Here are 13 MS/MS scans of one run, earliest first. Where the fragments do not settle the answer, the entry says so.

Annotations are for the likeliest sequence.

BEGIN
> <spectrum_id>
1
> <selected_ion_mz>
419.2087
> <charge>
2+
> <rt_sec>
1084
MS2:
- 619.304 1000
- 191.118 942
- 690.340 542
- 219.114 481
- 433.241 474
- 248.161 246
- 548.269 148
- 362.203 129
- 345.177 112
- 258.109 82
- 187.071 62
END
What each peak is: 248.161 [y2] | 362.203 [y3] | 433.241 [y4] | 548.269 [y5] | 619.304 [y6] | 690.340 [y7] | 219.114 [b2] | 345.177 [y3-NH3] | 191.118 [a2] | 187.071 [int. AD] | 258.109 [int. AAD]
Call: FAADANTK
Assignment confidence: 98%
Next best: nothing close
Bonds covered: 6 of 7; Stretches of unproven order: T7-K8

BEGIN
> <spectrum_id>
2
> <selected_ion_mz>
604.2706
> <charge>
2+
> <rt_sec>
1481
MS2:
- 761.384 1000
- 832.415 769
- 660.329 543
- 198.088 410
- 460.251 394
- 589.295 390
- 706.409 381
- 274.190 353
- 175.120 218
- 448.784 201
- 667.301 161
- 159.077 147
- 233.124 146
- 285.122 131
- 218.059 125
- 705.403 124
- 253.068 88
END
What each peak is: none
Call: no peptide assigned

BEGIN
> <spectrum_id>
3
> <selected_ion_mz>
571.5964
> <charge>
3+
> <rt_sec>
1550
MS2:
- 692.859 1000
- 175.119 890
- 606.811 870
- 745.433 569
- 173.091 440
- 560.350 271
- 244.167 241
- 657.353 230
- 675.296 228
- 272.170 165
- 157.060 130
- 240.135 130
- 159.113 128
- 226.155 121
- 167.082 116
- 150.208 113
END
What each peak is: none
Call: unassigned

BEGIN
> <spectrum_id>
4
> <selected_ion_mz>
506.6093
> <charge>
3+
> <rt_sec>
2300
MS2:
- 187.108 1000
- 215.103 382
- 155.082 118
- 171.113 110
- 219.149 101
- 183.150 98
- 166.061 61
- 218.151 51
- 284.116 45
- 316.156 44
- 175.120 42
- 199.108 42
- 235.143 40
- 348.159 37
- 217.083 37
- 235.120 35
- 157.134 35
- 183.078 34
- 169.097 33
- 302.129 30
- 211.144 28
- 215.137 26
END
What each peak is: none
Call: unidentified

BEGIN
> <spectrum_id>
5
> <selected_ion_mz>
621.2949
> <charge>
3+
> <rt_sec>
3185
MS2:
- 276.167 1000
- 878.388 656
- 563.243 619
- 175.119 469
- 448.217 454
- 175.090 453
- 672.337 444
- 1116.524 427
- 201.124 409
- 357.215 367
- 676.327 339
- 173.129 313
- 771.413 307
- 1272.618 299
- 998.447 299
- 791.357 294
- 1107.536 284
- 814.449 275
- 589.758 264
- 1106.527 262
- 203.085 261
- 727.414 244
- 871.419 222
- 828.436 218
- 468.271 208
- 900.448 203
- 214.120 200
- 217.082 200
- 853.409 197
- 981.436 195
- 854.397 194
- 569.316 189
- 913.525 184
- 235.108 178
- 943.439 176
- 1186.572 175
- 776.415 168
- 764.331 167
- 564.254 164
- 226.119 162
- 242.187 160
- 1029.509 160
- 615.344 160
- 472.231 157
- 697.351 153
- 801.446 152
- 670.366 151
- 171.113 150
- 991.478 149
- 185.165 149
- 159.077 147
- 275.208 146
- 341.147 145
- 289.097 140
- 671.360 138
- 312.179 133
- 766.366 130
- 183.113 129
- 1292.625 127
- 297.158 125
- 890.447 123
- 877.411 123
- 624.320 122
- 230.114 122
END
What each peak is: 175.119 [y1] | 276.167 [y2] | 448.217 [y4] | 563.243 [y5] | 676.327 [y6] | 791.357 [y7] | 878.388 [y8] | 991.478 [y9] | 357.215 [b3] | 697.351 [b6] | 871.419 [b8] | 1186.572 [b11] | 853.409 [b8-H2O] | 854.397 [b8-NH3] | 341.147 [int. PEN]
Call: KVEPENSSLSDLDGDTR
Assignment confidence: 90%
Next best: nothing close
Bonds covered: 10 of 16; Stretches of unproven order: K1-E3, P4-N6, G14-D15

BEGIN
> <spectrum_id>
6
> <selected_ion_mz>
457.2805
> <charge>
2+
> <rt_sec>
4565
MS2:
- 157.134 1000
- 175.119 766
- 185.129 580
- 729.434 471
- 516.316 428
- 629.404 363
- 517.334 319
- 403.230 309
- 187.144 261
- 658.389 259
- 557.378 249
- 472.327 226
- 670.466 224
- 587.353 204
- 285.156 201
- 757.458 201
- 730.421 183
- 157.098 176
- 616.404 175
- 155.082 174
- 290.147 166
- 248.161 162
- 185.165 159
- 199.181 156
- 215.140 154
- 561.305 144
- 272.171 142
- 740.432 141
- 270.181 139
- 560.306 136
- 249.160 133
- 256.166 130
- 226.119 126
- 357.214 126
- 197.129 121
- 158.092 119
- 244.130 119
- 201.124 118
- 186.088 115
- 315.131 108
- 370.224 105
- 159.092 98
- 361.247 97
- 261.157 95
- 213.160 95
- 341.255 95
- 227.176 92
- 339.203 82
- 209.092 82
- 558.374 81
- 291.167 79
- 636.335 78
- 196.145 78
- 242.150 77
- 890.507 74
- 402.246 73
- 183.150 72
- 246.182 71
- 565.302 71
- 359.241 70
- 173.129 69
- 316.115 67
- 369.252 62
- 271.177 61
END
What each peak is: 175.119 [y1] | 290.147 [y2] | 403.230 [y3] | 516.316 [y4] | 587.353 [y5] | 658.389 [y6] | 729.434 [y7] | 185.129 [b2] | 256.166 [b3] | 158.092 [y1-NH3] | 157.134 [a2] | 369.252 [int. AALL]
Call: ALAAALLDR
Assignment confidence: 98%
Next best: nothing close
Bonds covered: 7 of 8; Stretches of unproven order: A1-L2

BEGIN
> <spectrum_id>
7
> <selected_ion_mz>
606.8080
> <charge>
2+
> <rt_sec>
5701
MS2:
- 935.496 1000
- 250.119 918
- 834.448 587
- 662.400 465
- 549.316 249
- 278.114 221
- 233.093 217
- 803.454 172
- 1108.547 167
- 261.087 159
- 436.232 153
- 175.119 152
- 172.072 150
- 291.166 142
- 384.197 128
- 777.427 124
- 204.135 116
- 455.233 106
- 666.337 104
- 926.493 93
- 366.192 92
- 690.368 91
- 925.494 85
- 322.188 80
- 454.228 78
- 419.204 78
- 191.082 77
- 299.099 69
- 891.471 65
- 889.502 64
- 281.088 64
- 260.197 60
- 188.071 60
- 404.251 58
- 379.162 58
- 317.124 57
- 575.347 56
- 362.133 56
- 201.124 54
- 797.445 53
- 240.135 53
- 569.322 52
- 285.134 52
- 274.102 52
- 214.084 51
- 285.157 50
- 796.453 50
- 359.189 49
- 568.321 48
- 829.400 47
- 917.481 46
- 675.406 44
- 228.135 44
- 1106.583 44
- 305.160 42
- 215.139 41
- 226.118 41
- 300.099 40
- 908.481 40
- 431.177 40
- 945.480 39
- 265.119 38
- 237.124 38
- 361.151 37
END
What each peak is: none
Call: no peptide assigned

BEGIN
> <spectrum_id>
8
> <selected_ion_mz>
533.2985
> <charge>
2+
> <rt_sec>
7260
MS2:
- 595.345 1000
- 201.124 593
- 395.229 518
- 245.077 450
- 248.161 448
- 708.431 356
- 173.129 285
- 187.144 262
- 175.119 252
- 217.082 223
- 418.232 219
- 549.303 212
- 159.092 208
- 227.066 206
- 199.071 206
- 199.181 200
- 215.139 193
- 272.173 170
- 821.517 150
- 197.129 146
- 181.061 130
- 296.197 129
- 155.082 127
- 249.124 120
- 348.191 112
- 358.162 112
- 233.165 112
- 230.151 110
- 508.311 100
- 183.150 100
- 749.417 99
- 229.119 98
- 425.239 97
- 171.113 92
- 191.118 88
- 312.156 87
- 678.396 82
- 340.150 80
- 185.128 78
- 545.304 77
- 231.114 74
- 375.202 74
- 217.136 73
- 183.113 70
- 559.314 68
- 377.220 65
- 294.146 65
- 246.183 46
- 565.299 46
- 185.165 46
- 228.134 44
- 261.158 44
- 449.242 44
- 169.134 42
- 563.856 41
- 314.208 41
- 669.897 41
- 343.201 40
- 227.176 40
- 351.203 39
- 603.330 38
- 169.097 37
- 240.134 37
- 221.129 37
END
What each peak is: 595.345 [y5] | 708.431 [y6] | 821.517 [y7] | 245.077 [b2] | 358.162 [b3] | 227.066 [b2-H2O] | 340.150 [b3-H2O] | 217.082 [a2] | 348.191 [int. SFI] | 449.242 [int. LTSF]
Call: EDLLTSFIK
Assignment confidence: 40%
Next best: nothing close

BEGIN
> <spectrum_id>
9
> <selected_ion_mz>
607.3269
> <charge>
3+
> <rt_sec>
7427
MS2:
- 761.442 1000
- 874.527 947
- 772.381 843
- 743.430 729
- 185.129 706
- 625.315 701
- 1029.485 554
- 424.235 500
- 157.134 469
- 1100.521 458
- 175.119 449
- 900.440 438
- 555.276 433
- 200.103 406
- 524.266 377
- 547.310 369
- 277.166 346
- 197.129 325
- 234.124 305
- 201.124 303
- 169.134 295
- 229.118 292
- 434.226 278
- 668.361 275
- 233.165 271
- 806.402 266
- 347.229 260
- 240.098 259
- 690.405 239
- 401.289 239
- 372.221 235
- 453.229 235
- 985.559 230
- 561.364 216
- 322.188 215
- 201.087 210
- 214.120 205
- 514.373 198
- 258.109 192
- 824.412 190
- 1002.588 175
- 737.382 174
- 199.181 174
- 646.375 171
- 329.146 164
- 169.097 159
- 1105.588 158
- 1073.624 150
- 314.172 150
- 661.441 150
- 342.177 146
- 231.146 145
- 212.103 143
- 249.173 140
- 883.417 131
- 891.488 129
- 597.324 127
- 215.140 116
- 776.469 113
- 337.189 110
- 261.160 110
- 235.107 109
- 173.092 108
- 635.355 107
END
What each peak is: 175.119 [y1] | 401.289 [y3] | 514.373 [y4] | 661.441 [y5] | 776.469 [y6] | 891.488 [y7] | 1105.588 [y9] | 229.118 [b2] | 249.173 [y4-NH3^2] | 201.124 [a2]
Call: IDFPNKDVDDFIILR
Assignment confidence: 90%
Next best: nothing close
Bonds covered: 8 of 14; Stretches of unproven order: I1-D2, F3-K6, D7-V8

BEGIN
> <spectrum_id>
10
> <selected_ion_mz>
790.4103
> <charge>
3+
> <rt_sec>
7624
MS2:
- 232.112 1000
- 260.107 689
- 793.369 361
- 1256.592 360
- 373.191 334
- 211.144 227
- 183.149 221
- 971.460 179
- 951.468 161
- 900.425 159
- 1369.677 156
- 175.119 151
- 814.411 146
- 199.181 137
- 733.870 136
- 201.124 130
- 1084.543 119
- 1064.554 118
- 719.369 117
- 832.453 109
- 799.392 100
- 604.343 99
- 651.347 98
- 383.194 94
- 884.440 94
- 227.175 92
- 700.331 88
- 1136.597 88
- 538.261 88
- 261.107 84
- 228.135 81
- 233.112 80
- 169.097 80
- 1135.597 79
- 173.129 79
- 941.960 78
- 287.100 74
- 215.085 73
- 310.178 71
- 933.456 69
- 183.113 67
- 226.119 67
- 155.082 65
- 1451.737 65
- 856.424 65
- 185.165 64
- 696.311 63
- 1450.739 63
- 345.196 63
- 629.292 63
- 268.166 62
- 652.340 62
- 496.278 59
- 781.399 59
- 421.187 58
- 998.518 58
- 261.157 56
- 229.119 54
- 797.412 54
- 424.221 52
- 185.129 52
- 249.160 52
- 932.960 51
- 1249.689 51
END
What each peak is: none
Call: no confident match

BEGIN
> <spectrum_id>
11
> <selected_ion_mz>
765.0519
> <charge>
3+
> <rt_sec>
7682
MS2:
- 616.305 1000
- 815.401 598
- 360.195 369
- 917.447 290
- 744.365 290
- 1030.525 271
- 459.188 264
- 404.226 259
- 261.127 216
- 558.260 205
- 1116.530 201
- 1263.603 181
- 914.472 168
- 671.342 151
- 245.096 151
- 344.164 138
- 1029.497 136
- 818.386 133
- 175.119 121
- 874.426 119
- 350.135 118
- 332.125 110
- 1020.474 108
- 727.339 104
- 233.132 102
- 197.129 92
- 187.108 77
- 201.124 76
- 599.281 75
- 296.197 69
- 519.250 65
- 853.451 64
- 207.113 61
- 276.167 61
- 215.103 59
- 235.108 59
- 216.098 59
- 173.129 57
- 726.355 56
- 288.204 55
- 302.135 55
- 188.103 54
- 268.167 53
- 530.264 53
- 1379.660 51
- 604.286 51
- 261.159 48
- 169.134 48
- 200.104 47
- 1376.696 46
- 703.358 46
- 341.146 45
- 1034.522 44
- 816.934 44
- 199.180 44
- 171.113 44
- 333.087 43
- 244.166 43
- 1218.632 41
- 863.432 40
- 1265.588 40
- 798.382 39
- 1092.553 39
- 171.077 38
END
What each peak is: none
Call: unidentified

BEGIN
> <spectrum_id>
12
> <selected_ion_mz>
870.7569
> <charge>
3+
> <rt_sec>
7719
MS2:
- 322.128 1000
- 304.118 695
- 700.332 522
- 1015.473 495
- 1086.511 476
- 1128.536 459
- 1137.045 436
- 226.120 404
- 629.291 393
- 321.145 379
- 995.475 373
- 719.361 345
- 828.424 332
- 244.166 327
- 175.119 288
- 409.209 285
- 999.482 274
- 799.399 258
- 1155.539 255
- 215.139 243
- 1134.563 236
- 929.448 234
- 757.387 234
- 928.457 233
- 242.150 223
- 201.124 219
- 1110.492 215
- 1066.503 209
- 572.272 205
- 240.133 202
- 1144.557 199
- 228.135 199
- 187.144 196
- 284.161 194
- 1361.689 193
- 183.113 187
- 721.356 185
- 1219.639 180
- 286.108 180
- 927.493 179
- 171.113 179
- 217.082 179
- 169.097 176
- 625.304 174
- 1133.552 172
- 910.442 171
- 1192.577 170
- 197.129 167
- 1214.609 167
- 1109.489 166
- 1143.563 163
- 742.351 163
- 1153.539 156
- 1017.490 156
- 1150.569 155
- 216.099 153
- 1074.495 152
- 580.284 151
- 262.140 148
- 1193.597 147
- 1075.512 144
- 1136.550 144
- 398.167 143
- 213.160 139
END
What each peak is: none
Call: unidentified

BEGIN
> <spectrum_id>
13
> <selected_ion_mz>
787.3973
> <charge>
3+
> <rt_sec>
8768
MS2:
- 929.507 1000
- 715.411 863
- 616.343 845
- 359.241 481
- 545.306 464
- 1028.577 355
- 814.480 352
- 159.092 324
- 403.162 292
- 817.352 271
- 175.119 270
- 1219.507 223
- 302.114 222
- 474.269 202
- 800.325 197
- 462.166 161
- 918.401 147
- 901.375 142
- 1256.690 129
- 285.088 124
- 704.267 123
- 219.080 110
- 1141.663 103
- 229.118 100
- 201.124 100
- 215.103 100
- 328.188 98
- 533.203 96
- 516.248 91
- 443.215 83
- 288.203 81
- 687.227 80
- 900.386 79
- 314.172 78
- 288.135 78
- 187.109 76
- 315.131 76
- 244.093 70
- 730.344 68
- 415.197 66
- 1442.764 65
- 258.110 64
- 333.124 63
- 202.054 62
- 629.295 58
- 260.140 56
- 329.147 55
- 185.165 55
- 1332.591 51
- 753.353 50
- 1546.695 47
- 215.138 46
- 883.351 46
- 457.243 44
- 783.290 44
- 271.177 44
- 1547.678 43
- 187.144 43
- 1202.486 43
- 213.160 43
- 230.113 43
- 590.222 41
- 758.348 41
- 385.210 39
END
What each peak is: 175.119 [y1] | 288.203 [y2] | 359.241 [y3] | 474.269 [y4] | 545.306 [y5] | 616.343 [y6] | 715.411 [y7] | 814.480 [y8] | 929.507 [y9] | 1028.577 [y10] | 1141.663 [y11] | 1256.690 [y12] | 1442.764 [y13] | 219.080 [b2] | 333.124 [b3] | 462.166 [b4] | 533.203 [b5] | 590.222 [b6] | 704.267 [b7] | 817.352 [b8] | 918.401 [b9] | 1219.507 [b11] | 1332.591 [b12] | 1546.695 [b14] | 271.177 [y2-NH3] | 457.243 [y4-NH3] | 753.353 [b8-CH4SO] | 800.325 [b8-NH3] | 900.386 [b9-H2O] | 901.375 [b9-NH3] | 1202.486 [b11-NH3] | 185.165 [int. LV-CO] | 187.109 [int. VD-CO] | 187.144 [int. IT-CO] | 201.124 [int. DL-CO] | 213.160 [int. LV] | 215.103 [int. VD] | 215.138 [int. IT] | 229.118 [int. DL] | 244.093 [int. NE] | 258.110 [int. EAG] | 260.140 [int. TW-CO] | 288.135 [int. TW] | 302.114 [int. WD] | 314.172 [int. VDV] | 315.131 [int. NEA] | 328.188 [int. DLV] | 329.147 [int. AADA] | 385.210 [int. DVVA] | 403.162 [int. TWD] | 415.197 [int. WDL] | 443.215 [int. DLVD] | 516.248 [int. ITWD] | 159.092 [W immonium]
Call: AM[+15.9949]NEAGNITWDLVDVVAADAIR
Assignment confidence: 99%
Next best: nothing close
Bonds covered: 20 of 21; Stretches of unproven order: A1-M2

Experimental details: Protein digestion was performed with trypsin. Source instrument: Q Exactive.